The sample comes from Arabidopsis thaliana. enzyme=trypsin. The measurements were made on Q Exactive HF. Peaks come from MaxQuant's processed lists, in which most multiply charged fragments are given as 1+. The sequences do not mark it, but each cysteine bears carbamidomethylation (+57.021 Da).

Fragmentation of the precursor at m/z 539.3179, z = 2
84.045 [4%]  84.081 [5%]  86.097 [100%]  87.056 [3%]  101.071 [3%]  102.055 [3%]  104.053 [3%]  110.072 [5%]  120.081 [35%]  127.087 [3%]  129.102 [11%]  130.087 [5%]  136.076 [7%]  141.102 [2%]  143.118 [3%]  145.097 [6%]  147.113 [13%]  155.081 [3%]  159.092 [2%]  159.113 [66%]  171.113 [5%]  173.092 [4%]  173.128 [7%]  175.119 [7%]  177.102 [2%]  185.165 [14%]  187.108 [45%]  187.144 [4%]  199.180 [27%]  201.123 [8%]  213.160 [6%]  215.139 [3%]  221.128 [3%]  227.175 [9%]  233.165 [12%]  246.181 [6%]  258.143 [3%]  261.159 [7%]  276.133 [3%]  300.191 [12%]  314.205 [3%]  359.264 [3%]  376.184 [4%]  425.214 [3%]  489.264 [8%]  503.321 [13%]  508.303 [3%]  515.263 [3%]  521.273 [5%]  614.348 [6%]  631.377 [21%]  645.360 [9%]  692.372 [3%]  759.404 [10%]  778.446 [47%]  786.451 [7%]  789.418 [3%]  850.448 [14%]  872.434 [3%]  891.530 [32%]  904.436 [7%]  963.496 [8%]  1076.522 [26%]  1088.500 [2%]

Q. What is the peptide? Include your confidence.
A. SVIFQGSIVK
Confidence: confident, 99%
Also possible: none in contention

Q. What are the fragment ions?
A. 84.05 = immonium Q-NH3, 84.08 = immonium K-NH3, 86.10 = immonium L/I, 101.07 = immonium Q, 120.08 = immonium F, 129.10 = y1-H2O, 130.09 = y1-NH3, 147.11 = y1, 159.11 = a2, 173.13 = internal-SI-CO, 185.17 = internal-VI-CO, 187.11 = b2, 201.12 = internal-SI, 213.16 = internal-VI, 233.17 = internal-IF-CO, 246.18 = y2, 258.14 = internal-GSI, 261.16 = internal-IF, 276.13 = internal-FQ, 300.19 = b3, 359.26 = y3, 503.32 = y5, 614.35 = y6-NH3, 631.38 = y6, 778.45 = y7, 891.53 = y8